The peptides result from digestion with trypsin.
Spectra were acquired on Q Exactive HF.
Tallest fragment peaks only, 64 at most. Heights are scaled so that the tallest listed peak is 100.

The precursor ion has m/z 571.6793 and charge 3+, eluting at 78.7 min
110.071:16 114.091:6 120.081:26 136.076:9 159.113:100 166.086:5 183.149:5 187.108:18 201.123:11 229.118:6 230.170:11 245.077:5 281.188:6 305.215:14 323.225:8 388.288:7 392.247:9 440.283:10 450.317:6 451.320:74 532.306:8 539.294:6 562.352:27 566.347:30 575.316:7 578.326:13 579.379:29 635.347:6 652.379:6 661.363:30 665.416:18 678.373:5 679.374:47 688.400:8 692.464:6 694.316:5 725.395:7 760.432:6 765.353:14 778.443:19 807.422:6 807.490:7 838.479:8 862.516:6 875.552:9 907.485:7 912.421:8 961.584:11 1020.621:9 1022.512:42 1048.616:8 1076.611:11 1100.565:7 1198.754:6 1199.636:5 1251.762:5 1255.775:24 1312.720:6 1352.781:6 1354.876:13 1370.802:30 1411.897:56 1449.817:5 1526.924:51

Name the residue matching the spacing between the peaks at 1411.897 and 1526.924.
The peaks are 115.027 apart, matching aspartate (D) with residue mass 115.027.

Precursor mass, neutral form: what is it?
1712.016 Da, found by subtracting 1.00728 from the m/z and multiplying the difference by 3.

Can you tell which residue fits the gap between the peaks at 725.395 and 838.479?
The interval measures 113.084 and matches leucine or isoleucine (L/I), residue mass 113.084.

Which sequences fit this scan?
1. SVDGPIRLPIVDK[+304.2071]: very strong

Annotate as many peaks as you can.
451.320 y1 | 566.347 y2 | 665.416 y3 | 875.552 y5 | 1354.876 y9 | 1411.897 y10 | 1526.924 y11 | 187.108 b2 | 725.395 b7 | 838.479 b8 | 1048.616 b10 | 159.113 a2 | 1020.621 a10 | 305.215 cleaved tag

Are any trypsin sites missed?
The number of missed sites is 1: after R7.

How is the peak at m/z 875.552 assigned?
Assignment for m/z 875.552: y5, i.e. the last 5 residues (PIVDK), charge 1+.